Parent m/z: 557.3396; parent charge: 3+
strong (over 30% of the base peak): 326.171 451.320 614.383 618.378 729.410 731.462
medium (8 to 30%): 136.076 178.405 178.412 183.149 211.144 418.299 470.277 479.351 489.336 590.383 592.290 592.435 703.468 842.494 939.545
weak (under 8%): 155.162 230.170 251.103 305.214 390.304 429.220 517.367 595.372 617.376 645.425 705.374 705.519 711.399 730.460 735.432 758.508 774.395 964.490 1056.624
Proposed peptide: [TMTpro]-IAELPLDYK[TMTpro] - high
Elemental formula: C66[13C]14H130N12[15N]4O21
Theoretical neutral mass: 1668.9948 Da
Share of listed intensity explained: 81%
Bonds covered: 8 of 8
From protein: 5'-nucleotidase domain-containing protein 1 (NT5DC1, Q5TFE4)
Location: 416-424
Observed mass: 1668.997 Da
Cleavage: one end was not made by the enzyme
Residues whose order the peaks leave open: none
Fragment assignments:
Y immonium 136.076
internal LP-CO 183.149
internal LP 211.144
cleaved tag 305.214
internal PLD 326.171
a(1) 390.304
b(1) 418.299
y(1) 451.320
y(5)^2+ 470.277
b(2) 489.336
a(3) 590.383
y(2) 614.383
b(3) 618.378
a(4) 703.468
y(3)-H2O 711.399
y(3) 729.410
b(4) 731.462
y(4) 842.494
y(5) 939.545
b(7) 1056.624

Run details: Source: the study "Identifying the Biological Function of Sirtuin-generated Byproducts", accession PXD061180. The sample is from Homo sapiens. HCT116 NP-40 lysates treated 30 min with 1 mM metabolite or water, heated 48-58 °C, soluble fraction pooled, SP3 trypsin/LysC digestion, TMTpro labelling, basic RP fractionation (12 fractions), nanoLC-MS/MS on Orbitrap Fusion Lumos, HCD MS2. Conditions of this sample: strain: HCT116; material: cell lysate; extract: soluble fraction after 48-58 °C heat gradient; multiplexed treatments: water control, O-acetyl-ADP-ribose, ADP-ribose, nicotinamide, NAD, AMP (1 mM each). Protein digestion was performed with trypsin. Which instrument and fragmentation? Orbitrap Fusion Lumos and HCD.